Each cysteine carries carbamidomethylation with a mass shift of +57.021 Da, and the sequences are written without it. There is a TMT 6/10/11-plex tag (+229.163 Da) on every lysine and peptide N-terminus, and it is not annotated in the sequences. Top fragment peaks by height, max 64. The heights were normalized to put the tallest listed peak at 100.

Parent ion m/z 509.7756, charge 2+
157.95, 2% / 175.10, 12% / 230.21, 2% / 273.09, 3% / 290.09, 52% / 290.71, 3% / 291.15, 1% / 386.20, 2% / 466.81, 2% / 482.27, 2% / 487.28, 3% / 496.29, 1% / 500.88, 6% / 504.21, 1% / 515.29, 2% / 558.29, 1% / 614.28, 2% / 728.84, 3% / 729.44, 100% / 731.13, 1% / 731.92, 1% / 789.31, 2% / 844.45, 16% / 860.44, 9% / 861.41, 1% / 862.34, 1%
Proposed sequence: GVEVDDR (confidence 0.99)
Modified residues: only the fixed ones
Formula: C39[13C]4H72N11[15N]O16
Calculated monoisotopic mass: 1017.5294 Da
Mass error: +7.1 ppm
Bonds covered: 5 of 6
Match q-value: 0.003
Protein match: Dihydrolipoyl dehydrogenase (lpdA, P0A9P2)
Position in protein: 286-292
Organism: Escherichia coli
Termini: one end was not made by the enzyme
Residues the ladder does not order: G1-V2
Annotated peaks: {"729.44": "b(5)", "290.09": "y(2)", "844.45": "b(6)", "175.10": "y(1)", "500.88": "precursor-H2O^2+", "273.09": "y(2)-NH3", "614.28": "b(4)", "386.20": "b(2)", "515.29": "b(3)"}

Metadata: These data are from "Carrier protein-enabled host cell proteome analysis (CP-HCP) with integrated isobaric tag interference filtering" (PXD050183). Taxon: Escherichia coli. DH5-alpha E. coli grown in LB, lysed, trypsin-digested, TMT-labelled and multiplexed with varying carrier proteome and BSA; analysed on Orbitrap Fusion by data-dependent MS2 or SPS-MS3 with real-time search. Conditions of this sample: strain: DH5-alpha; material: cell lysate digest; medium: LB broth. Protein digestion was performed with trypsin. Acquisition: CID on Orbitrap Fusion. Fragment tolerance: 0.5 m/z.